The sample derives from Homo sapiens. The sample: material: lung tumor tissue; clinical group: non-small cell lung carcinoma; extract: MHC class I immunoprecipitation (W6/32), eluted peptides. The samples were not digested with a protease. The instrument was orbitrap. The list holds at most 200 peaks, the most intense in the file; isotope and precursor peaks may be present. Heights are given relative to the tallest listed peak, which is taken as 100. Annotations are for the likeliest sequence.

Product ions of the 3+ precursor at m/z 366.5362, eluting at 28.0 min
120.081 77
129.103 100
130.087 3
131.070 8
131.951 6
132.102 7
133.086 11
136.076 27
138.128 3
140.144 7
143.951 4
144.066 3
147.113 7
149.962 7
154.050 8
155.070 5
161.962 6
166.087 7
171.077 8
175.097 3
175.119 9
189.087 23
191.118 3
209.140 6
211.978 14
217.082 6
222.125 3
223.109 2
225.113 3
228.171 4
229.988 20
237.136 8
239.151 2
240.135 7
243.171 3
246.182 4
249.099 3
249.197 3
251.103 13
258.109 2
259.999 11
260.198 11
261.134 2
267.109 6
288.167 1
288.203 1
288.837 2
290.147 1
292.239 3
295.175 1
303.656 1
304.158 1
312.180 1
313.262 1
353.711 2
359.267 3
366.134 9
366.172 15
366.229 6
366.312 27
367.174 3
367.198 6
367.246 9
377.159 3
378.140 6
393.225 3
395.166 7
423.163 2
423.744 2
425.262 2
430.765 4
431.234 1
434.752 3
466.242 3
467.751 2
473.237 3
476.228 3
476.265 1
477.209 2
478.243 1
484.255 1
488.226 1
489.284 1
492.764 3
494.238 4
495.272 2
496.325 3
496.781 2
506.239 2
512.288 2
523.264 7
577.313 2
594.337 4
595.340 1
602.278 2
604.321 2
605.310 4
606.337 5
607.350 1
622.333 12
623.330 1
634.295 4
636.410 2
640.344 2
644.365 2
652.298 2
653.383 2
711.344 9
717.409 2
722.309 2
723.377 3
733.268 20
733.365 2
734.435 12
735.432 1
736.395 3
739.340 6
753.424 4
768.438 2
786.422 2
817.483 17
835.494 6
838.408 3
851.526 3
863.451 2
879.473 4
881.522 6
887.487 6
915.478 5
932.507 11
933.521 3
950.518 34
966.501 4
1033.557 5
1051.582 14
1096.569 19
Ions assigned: 132.10 (y1), 260.20 (y2), 359.27 (y3), 496.33 (y4), 753.42 (y6), 881.52 (y7), 217.08 (b2), 473.24 (b4), 602.28 (b5), 739.34 (b6), 838.41 (b7), 966.50 (b8), 243.17 (y2-NH3), 736.40 (y6-NH3), 496.78 (y8-H2O++), 722.31 (b6-NH3), 189.09 (a2), 711.34 (a6)
Candidate sequences:
1) SEKQEHVKL [90%]
Modifications: none | Chemical formula: C47H80N14O16 | Precursor mass error: -0.8 ppm | Bonds covered: 7 of 8 | Protein's organism: Homo sapiens | Observed mass: 1096.587 Da | Residues whose order the peaks leave open: S1-E2